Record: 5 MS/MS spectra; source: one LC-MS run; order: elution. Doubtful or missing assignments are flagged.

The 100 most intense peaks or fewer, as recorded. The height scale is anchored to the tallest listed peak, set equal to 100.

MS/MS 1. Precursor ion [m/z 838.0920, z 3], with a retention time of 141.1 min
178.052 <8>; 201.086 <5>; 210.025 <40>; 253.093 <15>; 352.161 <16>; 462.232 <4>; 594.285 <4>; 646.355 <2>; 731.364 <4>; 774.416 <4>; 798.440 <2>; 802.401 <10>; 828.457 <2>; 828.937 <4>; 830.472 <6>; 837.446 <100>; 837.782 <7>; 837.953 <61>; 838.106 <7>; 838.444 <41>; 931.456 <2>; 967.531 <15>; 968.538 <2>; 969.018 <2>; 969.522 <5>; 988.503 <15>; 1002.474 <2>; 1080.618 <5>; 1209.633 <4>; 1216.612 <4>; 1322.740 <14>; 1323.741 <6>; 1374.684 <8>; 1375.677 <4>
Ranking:
* GEC(cam)QVALSPKPLDIAEAGQDGNLK as its M+2 isotope (60%)
* another sequence or form (40%)
Explained peaks: y7 = 731.36, y8 = 802.40, y10 = 1002.47, y19++ = 969.02, y19++ isotope = 969.52

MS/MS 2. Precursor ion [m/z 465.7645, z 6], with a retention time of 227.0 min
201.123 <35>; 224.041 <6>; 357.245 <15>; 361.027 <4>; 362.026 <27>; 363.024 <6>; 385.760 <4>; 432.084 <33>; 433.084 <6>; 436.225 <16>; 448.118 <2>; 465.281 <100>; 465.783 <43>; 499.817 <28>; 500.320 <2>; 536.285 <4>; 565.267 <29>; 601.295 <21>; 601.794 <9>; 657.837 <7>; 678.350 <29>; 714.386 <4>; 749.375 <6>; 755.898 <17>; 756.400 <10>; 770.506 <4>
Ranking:
* LASDKSAYIDHLLTYVDLATLKPLK as its M+1 isotope (80%)
* another sequence or form (20%)
Explained peaks: y3 = 357.25, y7 = 770.51, y7++ = 385.76, y9++ = 499.82, b11++ = 601.30, b12++ = 657.84, b13++ = 714.39, b14-H2O++ = 755.90, HLLT internal = 465.28, y9++ isotope = 500.32, b11++ isotope = 601.79, b14-H2O++ isotope = 756.40

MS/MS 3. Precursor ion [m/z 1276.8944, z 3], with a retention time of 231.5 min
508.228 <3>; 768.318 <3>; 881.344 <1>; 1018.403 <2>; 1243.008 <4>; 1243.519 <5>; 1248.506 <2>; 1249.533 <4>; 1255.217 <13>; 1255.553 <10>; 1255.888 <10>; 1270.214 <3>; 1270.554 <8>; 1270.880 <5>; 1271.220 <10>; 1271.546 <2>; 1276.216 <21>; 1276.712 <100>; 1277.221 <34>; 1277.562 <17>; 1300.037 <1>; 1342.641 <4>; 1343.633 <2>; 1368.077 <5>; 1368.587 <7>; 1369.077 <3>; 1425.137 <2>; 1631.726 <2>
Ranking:
* SPYSMDANLLHISYEGGVLEDTWTEHEEDM(ox)WR as its M+2 isotope (60%)
* another sequence or form (40%)
Explained peaks: y3 = 508.23, y6 = 881.34, y7 = 1018.40, y9 = 1248.51, y11++ = 768.32, y20++ = 1243.01, y22++ = 1368.08, b12 = 1342.64, prec-H2O+++ = 1270.21, prec-NH3+++ = 1270.55, prec+++ = 1276.22, y20++ isotope = 1243.52, prec-NH3+++ isotope = 1270.88, prec-NH3+++ 2nd isotope = 1271.22, prec-NH3+++ 3rd isotope = 1271.55, b12 isotope = 1343.63, y22++ isotope = 1368.59, y22++ 2nd isotope = 1369.08

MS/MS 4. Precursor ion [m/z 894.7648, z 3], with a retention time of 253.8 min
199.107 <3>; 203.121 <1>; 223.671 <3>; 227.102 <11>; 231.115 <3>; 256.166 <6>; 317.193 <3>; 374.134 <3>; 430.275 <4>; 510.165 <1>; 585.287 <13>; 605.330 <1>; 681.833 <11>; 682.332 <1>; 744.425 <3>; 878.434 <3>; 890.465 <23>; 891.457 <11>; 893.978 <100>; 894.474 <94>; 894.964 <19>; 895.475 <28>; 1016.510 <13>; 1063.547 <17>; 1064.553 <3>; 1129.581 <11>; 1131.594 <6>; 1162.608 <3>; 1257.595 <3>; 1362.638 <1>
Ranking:
* VMLFDEPTSALDPEM(ox)VGEVLDVMK as its M+1 isotope (60%)
* another sequence or form (40%)
Explained peaks: y5 = 605.33, y8 = 890.47, y12++ = 681.83, b2 = 231.12, a2 = 203.12, PEM(ox) internal = 374.13, PTSALD internal = 585.29, y12++ isotope = 682.33

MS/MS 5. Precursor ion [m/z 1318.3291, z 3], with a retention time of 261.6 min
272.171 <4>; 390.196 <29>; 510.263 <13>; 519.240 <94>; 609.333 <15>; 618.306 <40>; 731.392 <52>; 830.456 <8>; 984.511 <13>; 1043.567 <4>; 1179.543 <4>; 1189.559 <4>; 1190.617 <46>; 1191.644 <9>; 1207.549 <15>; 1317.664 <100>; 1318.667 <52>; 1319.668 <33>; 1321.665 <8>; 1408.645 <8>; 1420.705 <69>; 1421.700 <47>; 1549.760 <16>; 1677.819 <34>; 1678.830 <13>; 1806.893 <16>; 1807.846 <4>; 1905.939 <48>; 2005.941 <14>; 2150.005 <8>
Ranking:
* AM(ox)EETFGVTAAVAAAGPAAAAAVVEEQTEFNVVLVEAGDK as its M+3 isotope (90%)
Theoretical neutral mass: 3948.9303 Da
Source protein: Large ribosomal subunit protein bL12 (rplL, P0A157)
Organism: Pseudomonas putida
Explained peaks: y4 = 390.20, y5 = 519.24, y6 = 618.31, y7 = 731.39, y8 = 830.46, y10 = 1043.57, y11 = 1190.62, y13 = 1420.71, y15 = 1677.82, y16 = 1806.89, y17 = 1905.94, y13 isotope = 1421.70, y15 isotope = 1678.83

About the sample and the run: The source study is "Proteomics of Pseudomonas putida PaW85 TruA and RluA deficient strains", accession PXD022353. The sample analysed here came from Pseudomonas putida KT2440. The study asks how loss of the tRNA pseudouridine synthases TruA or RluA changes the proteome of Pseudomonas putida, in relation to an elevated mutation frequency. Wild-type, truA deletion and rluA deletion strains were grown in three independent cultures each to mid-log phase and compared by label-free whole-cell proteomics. Experimental condition: strain: PaW85 (KT2440 isogenic); material: whole cells; genotype: rluA deletion; medium: M9 glucose + casamino acids; time: mid-log phase. Peptides were produced with trypsin as the protease. The data come from LTQ Orbitrap XL.